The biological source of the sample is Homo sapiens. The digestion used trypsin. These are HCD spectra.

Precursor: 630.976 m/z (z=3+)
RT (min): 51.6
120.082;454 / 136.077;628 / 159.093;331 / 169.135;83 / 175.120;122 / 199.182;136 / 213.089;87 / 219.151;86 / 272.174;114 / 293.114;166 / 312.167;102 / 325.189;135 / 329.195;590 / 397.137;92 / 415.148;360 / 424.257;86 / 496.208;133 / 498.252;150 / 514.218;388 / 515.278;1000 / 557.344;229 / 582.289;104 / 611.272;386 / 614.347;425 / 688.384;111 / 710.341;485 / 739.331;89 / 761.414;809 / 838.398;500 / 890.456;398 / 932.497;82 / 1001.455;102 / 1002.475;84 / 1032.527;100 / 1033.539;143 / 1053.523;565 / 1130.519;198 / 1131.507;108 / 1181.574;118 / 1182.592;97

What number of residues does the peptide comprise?
Number of residues: 16.

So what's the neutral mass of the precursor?
The neutral mass is 1889.906 Da, from (m/z − 1.00728) × 3.

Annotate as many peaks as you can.
y4+ = 515.278, y6+ = 761.414, Y immonium = 136.077, y3+ = 329.195, y8+ = 1053.523, b8+ = 838.398, b7+ = 710.341, F immonium = 120.082, y5+ = 614.347, y7+ = 890.456, b5+ = 514.218, b6+ = 611.272, int PDSD = 415.148, W immonium = 159.093, b10+ = 1130.519, int YE = 293.114, y4-NH3+ = 498.252, int PVQ = 325.189, b5-H2O+ = 496.208, y1+ = 175.120, y9+ = 1181.574, y2+ = 272.174, y9-H2O++ = 582.289, y3-NH3+ = 312.167, b9+ = 1001.455, int PD = 213.089, a2+ = 169.135

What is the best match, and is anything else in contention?
VPDSDPVQYEFVWGPR [strong, 95%]